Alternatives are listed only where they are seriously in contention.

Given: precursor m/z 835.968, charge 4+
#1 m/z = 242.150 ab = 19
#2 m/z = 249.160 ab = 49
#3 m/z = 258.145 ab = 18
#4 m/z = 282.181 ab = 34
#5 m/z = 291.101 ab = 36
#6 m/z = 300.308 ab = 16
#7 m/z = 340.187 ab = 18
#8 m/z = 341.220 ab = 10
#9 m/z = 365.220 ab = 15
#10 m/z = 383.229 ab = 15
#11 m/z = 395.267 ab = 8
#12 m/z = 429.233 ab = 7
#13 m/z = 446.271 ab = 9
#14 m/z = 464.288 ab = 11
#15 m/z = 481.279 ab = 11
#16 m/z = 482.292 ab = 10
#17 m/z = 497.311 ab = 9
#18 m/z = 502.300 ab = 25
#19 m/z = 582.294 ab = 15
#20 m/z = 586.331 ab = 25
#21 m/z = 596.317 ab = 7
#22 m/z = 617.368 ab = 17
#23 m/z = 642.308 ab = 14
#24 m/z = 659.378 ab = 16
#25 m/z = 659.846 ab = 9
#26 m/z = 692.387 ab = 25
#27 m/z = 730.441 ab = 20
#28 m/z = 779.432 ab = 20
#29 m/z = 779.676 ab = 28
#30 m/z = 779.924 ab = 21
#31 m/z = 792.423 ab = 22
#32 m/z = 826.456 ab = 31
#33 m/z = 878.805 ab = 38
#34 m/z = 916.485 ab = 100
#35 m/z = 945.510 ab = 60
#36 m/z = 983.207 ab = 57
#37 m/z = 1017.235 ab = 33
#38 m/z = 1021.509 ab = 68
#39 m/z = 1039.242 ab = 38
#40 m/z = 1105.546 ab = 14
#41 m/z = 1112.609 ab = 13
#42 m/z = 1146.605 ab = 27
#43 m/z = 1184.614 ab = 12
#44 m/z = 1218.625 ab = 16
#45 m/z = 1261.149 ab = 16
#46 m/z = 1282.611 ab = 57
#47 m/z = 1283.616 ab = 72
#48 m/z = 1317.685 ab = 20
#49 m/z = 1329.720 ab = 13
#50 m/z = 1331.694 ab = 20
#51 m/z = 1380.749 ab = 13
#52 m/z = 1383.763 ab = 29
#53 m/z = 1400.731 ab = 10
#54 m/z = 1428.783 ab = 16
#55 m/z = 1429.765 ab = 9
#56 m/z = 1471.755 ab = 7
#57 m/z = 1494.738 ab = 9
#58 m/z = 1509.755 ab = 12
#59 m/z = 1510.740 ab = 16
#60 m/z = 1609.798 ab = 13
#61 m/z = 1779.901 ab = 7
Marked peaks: 502.300 (y4); 1383.763 (y12); 692.387 (y12 2+); 1146.605 (y20 2+); 779.432 (y28 4+); 395.267 (b4); 258.145 (y2-NH3); 779.676 (y28 4+ 13C); 779.924 (y28 4+ 13C2)
Peptide matches:
#1 LLPALTVLDIHDNQLTSLPSAIRELDNLQK (prob. 0.60)
Precursor neutral mass: 3339.843 Da

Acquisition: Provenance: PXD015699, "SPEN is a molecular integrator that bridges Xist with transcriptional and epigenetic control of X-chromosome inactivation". The sample was obtained from Mus musculus. Experimental condition: material: nuclear extract; extract: GFP-trap immunoprecipitate. The protease here was trypsin. The measurements used Q Exactive HF-X as the mass spectrometer and HCD for fragmentation.